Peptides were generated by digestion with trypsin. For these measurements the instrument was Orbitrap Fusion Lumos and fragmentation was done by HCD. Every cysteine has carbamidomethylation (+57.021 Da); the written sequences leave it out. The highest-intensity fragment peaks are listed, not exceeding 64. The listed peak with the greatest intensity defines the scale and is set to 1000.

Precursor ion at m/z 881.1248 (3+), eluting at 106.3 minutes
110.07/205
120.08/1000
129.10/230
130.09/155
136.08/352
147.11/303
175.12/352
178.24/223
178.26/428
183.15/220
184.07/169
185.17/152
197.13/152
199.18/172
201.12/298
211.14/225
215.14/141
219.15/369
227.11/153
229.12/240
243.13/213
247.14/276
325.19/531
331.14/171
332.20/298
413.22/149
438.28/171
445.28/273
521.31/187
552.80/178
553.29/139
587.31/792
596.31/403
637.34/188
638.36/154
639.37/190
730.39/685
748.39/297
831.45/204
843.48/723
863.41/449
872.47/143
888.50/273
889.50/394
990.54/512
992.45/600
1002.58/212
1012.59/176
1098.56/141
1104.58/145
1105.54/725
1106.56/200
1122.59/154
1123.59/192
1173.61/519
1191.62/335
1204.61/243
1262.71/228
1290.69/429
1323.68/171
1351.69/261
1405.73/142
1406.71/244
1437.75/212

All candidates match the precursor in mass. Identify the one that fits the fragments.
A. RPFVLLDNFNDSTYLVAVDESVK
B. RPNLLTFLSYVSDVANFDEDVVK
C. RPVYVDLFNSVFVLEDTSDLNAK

Choice C (RPVYVDLFNSVFVLEDTSDLNAK).

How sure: very high
Annotated peaks: y1 at 147.11, y3 at 332.20, y4 at 445.28, y7 at 748.39, y8 at 863.41, y9 at 992.45, y10 at 1105.54, y11 at 1204.61, y12 at 1351.69, b6 at 730.39, b7 at 843.48, b8 at 990.54, b9 at 1104.58, b9++ at 552.80, b10 at 1191.62, b10++ at 596.31, b11 at 1290.69, b12 at 1437.75, y1-H2O at 129.10, y1-NH3 at 130.09, y2-NH3 at 201.12, b10-H2O at 1173.61, b10-H2O++ at 587.31, b11-NH3++ at 637.34, int PV at 197.13, int LE-CO at 215.14, int VF-CO at 219.15, int DL at 229.12, int LE at 243.13, int VF at 247.14, imm. F at 120.08, imm. Y at 136.08